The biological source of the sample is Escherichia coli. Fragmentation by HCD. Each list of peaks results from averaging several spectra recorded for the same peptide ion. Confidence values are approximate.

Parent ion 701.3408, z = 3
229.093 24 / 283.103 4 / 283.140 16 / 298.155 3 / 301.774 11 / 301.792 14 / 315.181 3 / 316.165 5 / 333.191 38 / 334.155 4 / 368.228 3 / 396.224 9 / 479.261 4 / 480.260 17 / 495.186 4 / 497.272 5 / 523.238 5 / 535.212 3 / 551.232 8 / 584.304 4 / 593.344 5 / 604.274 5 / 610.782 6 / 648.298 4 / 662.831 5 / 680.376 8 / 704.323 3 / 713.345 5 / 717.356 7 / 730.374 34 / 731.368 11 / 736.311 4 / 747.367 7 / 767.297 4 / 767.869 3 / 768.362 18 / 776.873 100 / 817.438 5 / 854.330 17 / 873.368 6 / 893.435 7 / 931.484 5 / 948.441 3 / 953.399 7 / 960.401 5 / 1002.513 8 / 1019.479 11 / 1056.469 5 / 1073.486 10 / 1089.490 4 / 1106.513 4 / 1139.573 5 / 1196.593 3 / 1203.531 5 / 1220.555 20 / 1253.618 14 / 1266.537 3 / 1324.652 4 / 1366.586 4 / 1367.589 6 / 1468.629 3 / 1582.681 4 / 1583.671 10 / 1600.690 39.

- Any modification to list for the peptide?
  Yes, the peptide carries phosphorylation on T1.

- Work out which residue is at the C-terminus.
  Residue: lysine (K).

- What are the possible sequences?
  T(ph)VLRNNAGGHANHSLFWK [0.99]

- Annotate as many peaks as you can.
  333.191 = y(2), 480.260 = y(3), 593.344 = y(4), 680.376 = y(5), 817.438 = y(6), 931.484 = y(7), 1002.513 = y(8), 1139.573 = y(9), 1196.593 = y(10), 1253.618 = y(11), 1324.652 = y(12), 662.831 = y(12)^2, 776.873 = y(14)^2, 315.181 = y(2)-H2O, 316.165 = y(2)-NH3, 767.869 = y(14)-H2O^2, 768.362 = y(14)-NH3^2

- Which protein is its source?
  Superoxide dismutase [Mn] (sodA, P00448), residues 70 to 87.

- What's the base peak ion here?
  It is y(14)^2 at m/z 776.873: the last 14 residues (NNAGGHANHSLFWK), charge 2+.

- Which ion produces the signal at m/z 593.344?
  The ion at m/z 593.344 is y(4), corresponding to the last 4 residues (LFWK), charge 1+.